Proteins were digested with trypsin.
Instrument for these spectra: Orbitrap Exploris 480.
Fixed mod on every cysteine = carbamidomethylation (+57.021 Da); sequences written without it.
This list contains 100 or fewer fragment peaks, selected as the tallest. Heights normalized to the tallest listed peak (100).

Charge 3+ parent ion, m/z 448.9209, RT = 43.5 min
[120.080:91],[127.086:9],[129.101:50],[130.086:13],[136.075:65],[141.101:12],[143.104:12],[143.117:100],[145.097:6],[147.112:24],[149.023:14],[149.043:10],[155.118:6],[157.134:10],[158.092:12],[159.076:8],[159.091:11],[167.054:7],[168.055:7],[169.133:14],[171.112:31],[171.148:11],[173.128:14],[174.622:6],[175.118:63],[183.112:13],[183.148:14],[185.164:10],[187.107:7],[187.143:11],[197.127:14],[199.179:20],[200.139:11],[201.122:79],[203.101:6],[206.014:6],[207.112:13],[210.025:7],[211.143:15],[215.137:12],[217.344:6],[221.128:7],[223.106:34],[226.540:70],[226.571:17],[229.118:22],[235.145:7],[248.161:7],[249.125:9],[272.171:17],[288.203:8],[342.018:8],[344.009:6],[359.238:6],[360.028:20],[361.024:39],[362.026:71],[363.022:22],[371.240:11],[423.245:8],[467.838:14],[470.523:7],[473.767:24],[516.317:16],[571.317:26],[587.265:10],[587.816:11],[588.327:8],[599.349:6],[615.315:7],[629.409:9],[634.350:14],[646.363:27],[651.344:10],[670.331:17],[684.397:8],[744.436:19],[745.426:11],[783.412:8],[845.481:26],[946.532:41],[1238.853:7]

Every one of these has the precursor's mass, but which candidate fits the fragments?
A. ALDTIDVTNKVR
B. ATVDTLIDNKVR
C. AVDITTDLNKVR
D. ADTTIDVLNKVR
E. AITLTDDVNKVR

Choice C, AVDITTDLNKVR. Matched ions (b and y): 2 for A, 3 for B, 10 for C, 3 for D and 2 for E.

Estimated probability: 0.99
Ions assigned:
* 175.118 = y(1)
* 516.317 = y(4)
* 629.409 = y(5)
* 744.436 = y(6)
* 845.481 = y(7)
* 423.245 = y(7)++
* 946.532 = y(8)
* 473.767 = y(8)++
* 587.816 = y(10)++
* 171.112 = b(2)
* 158.092 = y(1)-NH3
* 143.117 = a(2)